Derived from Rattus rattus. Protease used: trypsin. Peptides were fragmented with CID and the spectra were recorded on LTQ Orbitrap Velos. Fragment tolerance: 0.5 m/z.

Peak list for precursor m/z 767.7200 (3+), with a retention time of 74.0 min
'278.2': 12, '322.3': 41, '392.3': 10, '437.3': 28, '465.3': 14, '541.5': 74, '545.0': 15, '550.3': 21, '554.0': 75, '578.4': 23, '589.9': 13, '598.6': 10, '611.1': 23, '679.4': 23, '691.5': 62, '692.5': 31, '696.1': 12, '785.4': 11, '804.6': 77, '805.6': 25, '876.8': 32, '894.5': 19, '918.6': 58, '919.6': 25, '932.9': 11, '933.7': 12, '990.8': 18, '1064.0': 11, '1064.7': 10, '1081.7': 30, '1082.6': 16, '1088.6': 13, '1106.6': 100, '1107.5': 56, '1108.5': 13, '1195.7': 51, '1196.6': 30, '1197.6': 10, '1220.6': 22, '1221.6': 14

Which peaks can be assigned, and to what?
322.3,y2
437.3,y3
550.3,y4
679.4,y5
894.5,y7
1106.6,y9
554.0,y9++
1220.6,y10
611.1,y10++
465.3,b1
578.4,b2
691.5,b3
804.6,b4
918.6,b5
1081.7,b6
541.5,b6++
1195.7,b7
598.6,b7++
876.8,b12++
932.9,b13++
990.8,b14++
1064.0,b15++
1088.6,y9-H2O
545.0,y9-H2O++
805.6,b4 isotope
919.6,b5 isotope
1082.6,b6 isotope
1107.5,y9 isotope
1196.6,b7 isotope
1221.6,y10 isotope

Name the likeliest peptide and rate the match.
{"[+304.2054]-C[+57.0215]LLINYNPDSQELDFR": "99%"}

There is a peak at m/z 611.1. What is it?
The peak at m/z 611.1 is the ion y10++, which here means the last 10 residues (NPDSQELDFR), charge 2+.